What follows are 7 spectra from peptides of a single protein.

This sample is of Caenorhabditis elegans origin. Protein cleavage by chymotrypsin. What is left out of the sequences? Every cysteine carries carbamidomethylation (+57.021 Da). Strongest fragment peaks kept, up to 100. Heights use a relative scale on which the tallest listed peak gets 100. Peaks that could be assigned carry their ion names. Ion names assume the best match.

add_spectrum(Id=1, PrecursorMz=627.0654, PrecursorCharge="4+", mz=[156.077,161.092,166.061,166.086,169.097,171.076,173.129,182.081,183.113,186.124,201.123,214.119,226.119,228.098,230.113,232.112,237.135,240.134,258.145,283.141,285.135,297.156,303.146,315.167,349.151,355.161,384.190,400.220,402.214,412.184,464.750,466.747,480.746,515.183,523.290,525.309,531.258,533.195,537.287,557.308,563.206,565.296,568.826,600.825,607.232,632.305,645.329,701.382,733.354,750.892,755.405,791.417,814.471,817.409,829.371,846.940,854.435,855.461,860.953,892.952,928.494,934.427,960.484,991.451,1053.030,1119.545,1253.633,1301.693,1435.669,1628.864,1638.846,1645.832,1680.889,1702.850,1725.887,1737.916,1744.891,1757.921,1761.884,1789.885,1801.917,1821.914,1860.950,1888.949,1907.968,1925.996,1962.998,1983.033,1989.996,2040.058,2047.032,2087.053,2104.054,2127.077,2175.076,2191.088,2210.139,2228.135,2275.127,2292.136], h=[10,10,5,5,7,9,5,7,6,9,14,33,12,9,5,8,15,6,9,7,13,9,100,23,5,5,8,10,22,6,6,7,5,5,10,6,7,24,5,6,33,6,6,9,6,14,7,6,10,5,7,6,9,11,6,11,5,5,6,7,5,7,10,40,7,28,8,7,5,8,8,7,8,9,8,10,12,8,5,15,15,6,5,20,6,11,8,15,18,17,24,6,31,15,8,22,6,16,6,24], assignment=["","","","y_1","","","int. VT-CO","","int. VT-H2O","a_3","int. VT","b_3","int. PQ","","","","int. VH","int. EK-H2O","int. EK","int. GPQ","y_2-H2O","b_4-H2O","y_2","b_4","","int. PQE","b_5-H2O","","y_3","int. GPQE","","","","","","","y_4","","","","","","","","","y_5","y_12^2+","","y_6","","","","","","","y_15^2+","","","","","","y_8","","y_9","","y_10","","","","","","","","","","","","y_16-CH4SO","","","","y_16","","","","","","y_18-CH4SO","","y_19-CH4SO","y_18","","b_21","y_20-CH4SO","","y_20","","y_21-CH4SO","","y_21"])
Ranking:
#1 GGVTSGPQEKKM[Oxidation]GIKGSNTTEVHF, probability 99%

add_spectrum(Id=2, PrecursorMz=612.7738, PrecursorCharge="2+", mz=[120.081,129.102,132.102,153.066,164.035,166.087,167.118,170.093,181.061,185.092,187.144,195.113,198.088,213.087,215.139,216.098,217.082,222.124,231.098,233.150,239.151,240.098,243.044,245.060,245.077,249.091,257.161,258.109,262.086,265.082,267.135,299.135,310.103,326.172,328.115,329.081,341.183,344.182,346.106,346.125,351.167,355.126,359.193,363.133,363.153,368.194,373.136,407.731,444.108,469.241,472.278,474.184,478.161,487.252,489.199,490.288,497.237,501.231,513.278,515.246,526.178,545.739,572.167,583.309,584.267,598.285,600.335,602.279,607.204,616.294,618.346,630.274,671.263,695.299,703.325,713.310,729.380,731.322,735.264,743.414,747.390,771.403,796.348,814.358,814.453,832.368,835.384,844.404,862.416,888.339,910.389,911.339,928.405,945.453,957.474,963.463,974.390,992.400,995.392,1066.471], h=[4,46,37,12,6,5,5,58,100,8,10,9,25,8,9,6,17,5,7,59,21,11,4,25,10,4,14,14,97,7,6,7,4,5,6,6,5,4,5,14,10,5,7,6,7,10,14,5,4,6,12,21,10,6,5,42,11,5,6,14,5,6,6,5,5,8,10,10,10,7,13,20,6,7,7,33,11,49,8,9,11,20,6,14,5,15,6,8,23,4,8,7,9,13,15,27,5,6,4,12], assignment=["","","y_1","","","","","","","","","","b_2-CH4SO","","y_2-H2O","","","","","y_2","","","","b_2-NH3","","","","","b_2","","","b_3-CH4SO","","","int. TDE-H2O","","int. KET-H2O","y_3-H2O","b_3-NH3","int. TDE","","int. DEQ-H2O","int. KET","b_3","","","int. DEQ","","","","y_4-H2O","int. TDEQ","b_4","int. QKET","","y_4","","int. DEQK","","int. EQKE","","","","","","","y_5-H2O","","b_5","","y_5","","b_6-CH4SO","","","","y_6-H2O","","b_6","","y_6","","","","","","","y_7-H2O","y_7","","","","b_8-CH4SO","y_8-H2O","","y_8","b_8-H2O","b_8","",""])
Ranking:
#1 NM[Oxidation]TDEQKETL, probability 99%

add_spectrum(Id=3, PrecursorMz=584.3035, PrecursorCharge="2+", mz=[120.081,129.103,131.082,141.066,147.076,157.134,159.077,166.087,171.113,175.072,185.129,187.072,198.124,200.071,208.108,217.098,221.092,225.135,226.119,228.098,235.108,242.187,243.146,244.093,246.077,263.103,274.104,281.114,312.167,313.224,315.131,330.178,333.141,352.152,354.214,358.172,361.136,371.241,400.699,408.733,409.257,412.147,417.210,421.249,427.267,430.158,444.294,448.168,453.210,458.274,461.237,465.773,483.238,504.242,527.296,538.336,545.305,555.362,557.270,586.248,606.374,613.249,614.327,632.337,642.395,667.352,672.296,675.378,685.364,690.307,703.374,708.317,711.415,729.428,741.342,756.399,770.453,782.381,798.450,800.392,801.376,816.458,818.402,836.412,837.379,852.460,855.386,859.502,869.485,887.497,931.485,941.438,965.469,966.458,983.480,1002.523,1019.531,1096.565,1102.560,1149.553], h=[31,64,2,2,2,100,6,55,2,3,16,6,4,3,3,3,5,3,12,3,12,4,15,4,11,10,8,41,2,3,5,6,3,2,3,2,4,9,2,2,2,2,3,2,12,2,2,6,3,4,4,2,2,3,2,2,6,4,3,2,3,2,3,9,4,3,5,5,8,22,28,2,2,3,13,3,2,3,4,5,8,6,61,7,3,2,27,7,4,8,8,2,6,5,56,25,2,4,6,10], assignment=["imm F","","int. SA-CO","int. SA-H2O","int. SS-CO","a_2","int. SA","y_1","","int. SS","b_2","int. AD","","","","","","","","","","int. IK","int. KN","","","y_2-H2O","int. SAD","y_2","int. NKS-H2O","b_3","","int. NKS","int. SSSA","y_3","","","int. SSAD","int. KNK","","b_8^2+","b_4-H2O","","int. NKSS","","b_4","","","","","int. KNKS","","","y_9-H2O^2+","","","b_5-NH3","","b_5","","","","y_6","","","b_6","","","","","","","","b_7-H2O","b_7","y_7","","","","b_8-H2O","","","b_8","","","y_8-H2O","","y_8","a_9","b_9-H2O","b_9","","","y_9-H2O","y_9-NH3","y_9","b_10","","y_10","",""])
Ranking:
#1 AIKNKSSSADF, probability 99%

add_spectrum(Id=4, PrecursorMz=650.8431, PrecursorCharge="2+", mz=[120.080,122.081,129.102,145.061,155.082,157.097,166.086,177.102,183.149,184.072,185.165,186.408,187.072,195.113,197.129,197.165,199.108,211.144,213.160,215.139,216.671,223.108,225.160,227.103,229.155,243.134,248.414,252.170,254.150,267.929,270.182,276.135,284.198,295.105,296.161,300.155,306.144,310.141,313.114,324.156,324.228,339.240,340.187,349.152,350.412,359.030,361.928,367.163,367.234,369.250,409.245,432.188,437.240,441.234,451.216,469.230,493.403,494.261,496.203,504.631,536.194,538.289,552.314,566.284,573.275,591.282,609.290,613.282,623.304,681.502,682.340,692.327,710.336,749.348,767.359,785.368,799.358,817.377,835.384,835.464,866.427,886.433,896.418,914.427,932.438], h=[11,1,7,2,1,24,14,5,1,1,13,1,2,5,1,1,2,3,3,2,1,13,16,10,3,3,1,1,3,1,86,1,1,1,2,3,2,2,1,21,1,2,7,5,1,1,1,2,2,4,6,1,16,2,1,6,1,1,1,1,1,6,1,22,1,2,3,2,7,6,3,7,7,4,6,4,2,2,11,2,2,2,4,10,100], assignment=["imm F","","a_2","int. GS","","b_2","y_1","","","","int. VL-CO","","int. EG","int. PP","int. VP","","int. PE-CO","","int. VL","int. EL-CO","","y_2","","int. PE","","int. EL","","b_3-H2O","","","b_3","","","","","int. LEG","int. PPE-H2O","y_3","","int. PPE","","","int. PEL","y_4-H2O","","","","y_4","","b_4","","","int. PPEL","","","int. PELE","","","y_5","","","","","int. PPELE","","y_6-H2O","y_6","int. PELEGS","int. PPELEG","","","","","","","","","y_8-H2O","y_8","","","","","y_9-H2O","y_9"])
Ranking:
#1 GVLVPPELEGSGF, probability 99%

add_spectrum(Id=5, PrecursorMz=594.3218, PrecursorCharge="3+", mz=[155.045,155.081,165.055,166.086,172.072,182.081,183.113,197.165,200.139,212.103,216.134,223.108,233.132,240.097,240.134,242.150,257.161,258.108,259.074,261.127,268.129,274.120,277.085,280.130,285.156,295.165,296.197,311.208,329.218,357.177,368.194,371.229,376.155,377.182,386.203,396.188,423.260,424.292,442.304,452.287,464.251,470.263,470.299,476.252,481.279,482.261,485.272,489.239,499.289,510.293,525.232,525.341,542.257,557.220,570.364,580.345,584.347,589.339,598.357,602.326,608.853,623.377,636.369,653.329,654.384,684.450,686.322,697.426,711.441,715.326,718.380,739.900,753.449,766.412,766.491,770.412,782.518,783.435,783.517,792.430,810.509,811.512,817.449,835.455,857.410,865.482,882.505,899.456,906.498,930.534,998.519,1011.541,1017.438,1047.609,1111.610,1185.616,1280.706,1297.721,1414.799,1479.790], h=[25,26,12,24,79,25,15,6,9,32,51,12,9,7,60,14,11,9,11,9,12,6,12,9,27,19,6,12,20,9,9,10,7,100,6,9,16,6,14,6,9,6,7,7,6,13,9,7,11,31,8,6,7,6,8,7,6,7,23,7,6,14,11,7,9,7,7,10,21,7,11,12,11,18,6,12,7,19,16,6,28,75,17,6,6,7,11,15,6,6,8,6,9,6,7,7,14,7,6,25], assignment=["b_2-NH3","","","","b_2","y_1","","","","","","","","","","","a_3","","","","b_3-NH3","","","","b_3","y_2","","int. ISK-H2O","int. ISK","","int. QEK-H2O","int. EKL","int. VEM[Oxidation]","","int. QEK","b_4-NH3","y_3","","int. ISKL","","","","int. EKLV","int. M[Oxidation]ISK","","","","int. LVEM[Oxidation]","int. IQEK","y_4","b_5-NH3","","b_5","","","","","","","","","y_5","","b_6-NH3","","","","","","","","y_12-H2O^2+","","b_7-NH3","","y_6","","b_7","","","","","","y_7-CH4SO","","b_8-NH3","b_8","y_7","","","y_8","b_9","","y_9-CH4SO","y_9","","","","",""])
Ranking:
#1 GNIQEKLVEM[Oxidation]ISKLY, probability 99%

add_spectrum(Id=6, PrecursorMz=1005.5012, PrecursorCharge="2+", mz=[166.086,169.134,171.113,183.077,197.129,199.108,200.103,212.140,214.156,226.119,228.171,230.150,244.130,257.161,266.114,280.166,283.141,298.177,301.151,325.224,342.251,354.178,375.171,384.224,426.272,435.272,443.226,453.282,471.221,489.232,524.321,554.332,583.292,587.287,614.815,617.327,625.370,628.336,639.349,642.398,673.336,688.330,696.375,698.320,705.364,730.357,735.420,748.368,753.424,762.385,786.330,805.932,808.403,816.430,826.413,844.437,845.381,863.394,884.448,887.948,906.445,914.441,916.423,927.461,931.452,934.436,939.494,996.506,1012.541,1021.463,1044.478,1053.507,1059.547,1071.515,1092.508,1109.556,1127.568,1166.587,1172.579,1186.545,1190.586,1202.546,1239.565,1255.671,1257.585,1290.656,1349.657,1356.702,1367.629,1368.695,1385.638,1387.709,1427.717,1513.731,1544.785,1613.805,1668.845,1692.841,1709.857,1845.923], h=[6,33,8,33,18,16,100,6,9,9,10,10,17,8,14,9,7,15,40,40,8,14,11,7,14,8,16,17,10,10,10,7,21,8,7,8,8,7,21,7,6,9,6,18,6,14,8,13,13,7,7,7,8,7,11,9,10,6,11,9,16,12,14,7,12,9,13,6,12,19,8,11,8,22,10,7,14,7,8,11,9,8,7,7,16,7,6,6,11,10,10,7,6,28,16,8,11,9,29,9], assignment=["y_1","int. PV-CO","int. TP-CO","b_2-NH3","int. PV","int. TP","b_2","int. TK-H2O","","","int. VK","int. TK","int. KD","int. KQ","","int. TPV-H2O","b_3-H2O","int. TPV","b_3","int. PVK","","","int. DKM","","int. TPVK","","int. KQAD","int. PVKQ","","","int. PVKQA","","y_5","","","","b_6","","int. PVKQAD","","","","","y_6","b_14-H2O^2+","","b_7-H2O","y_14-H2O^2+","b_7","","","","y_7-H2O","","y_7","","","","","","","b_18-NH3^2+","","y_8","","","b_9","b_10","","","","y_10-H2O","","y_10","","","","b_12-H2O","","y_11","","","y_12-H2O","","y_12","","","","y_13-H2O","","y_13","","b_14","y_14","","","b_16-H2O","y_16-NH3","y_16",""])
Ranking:
#1 AQTPVKQADGSTKDKMSAF, probability 99%

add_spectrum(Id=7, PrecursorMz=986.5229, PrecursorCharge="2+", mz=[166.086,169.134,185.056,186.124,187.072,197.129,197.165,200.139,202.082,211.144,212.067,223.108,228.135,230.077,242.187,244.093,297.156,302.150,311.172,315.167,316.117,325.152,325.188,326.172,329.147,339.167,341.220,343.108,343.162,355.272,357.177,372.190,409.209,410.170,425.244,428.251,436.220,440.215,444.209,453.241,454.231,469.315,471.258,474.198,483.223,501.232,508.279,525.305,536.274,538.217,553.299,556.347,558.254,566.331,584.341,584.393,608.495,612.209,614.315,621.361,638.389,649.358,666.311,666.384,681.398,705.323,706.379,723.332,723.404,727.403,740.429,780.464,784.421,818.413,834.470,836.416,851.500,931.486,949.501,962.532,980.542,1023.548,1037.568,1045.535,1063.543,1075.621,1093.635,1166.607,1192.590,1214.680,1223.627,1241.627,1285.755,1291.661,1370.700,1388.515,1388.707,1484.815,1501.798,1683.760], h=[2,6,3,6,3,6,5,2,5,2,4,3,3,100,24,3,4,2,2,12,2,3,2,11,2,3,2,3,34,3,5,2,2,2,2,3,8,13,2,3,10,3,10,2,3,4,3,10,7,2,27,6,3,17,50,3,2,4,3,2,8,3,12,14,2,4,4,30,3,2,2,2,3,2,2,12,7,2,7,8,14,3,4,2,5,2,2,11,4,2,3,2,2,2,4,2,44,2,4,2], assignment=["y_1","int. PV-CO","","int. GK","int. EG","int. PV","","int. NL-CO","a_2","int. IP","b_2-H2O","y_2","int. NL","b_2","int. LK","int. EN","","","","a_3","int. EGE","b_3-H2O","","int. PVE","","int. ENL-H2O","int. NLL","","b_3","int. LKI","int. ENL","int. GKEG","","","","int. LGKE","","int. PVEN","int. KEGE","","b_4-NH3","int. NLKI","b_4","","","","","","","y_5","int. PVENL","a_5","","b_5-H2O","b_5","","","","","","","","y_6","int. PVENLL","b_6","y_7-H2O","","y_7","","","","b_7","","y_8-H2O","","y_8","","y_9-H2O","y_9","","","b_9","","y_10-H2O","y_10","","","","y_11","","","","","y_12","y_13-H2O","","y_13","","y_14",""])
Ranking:
#1 DNLKIPVENLLGKEGEGF, probability 99%

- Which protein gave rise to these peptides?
  Very long-chain specific acyl-CoA dehydrogenase, mitochondrial (acdh-12, Q19057).

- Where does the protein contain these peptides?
  NMTDEQKETL (62-71), GVLVPPELEGSGF (112-124), AQTPVKQADGSTKDKMSAF (232-250), GGVTSGPQEKKMGIKGSNTTEVHF (257-280), DNLKIPVENLLGKEGEGF (281-298), GNIQEKLVEMISKLY (345-359), AIKNKSSSADF (546-556).

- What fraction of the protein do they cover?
  That is 110 of 613 residues, so 18%.